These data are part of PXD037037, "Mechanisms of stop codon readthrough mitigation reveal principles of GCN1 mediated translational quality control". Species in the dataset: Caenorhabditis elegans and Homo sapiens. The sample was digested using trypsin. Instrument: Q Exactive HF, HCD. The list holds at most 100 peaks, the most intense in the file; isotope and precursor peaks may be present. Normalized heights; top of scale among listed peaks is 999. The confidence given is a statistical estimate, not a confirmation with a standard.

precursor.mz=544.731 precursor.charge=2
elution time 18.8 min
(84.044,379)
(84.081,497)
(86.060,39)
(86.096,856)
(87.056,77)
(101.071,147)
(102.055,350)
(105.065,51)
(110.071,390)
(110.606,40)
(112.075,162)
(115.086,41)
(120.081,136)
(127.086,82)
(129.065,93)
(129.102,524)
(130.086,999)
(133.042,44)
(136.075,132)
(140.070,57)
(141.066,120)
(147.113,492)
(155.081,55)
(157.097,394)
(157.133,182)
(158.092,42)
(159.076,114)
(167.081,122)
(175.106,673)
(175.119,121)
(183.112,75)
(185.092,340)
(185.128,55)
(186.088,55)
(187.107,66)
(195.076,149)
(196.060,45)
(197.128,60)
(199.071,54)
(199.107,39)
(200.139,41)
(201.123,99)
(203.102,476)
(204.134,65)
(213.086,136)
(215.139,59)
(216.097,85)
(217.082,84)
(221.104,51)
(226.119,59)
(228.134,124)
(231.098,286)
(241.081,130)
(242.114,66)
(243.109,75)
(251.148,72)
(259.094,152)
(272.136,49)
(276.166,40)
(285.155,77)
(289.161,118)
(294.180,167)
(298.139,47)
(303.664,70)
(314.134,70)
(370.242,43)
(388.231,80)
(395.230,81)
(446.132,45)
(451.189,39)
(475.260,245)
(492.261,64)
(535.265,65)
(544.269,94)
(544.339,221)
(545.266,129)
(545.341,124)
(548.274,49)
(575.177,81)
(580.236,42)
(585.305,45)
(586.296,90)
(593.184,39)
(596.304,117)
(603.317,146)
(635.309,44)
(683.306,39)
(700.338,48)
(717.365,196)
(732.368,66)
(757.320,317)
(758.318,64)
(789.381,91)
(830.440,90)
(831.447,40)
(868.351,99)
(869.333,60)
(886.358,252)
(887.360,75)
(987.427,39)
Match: TTEC[+57.0215]SN[+0.9840]TFK (strong, 95%)
Mods: carbamidomethylation on C4 and deamidation on N6
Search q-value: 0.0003
Source protein: WD40 repeat-containing protein SMU1 (SMU1, Q2TAY7)
Residues: 380-388
Species: Homo sapiens
Measured neutral mass: 1087.447 Da
Order taken from the database: C4-N6
Explained peaks: 84.044 immonium E-H2O; 84.081 immonium K-NH3; 102.055 immonium E; 120.081 immonium F; 129.102 y1-H2O; 130.086 y1-NH3; 133.042 immonium C(cam); 147.113 y1; 175.106 a2; 185.092 b2-H2O; 203.102 b2; 294.180 y2; 314.134 b3-H2O; 395.230 y3; 757.320 y6; 758.318 y6 13C; 868.351 y7-H2O; 869.333 y7-NH3; 886.358 y7; 887.360 y7 13C